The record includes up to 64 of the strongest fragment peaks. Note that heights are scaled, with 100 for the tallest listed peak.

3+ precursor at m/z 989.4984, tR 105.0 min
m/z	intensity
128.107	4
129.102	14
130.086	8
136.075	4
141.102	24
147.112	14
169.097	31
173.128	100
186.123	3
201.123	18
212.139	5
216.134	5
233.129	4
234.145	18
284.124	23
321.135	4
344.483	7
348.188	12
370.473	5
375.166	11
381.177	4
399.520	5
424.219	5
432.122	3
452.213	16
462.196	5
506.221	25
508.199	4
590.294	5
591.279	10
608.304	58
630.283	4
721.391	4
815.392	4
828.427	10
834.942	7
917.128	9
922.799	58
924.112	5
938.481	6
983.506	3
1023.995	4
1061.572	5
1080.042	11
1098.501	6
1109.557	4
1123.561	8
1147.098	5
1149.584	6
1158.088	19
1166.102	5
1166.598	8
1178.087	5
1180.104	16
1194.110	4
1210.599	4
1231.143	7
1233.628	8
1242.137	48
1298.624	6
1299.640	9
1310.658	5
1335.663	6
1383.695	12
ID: SIPADPAPELGLDTSRPIMYVLPYNSK with a sodium ion in place of a proton (+21.982 Da); the site is not settled
How sure: 0.40
Competing matches: -
Observed mass: 2965.473 Da
What each peak is:
ion	m/z
a2	173.128
y5	608.304
y25 3+	922.799
y22 2+	1242.137
internal PA	169.097
internal PA-CO	141.102
internal PAD	284.124
y20 2+	1158.088
b2	201.123
y2	234.145
b22 2+	1180.104
internal PADPA	452.213
y1-H2O	129.102
y1	147.112
y25 2+	1383.695
y3	348.188
internal PYN	375.166
y5-NH3	591.279
y23 2+	1299.640
b21 2+	1123.561
y1-NH3	130.086
y22-NH3 2+	1233.628
y14 2+	834.942
b13	1298.624
y20-NH3 2+	1149.584
y5-H2O	590.294
internal PYNS	462.196
y2-H2O	216.134
imm Y	136.075
y6	721.391
internal PADP	381.177
y19 2+	1109.557

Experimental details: A multicistronic plasmid carrying several genes relevant to a synthetic cell, forming a partial minimal genome, was expressed in the recombinant PURE cell-free system. Sample details: material: cell-free expression reaction (PURE system); time: 16 h at 37 °C; extract: tryptic digest. Enzyme used for proteolysis: trypsin. Spectrometer: Q Exactive.